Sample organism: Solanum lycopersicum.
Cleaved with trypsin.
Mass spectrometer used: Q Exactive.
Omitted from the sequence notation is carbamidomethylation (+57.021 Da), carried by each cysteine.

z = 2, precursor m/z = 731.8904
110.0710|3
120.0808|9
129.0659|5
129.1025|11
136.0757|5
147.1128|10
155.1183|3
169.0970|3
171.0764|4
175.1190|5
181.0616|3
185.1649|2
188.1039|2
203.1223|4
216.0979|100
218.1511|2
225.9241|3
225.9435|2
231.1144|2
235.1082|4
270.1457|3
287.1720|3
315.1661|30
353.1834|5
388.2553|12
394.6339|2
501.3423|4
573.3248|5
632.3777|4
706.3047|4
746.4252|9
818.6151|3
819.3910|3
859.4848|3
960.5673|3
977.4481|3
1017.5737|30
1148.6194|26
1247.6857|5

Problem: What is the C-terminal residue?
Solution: K = lysine.

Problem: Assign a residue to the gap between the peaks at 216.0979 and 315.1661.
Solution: The difference is 99.0682, which corresponds to valine (V), residue mass 99.0684.

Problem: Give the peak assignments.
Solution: 147.1128 -> y1 +K; 218.1511 -> y2 +A; 388.2553 -> y4 +GL; 501.3423 -> y5 +L; 632.3777 -> y6 +M; 746.4252 -> y7 +N; 960.5673 -> y9 +TL; 1017.5737 -> y10 +G; 1148.6194 -> y11 +M; 1247.6857 -> y12 +V; 216.0979 -> b2 +TN; 315.1661 -> b3 +V; 129.1025 -> y1-H2O; 188.1039 -> a2; 287.1720 -> a3; 203.1223 -> VM-CO internal; 231.1144 -> VM internal

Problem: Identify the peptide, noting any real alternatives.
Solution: TNVMGTLNMLGLAK
Confidence: 99%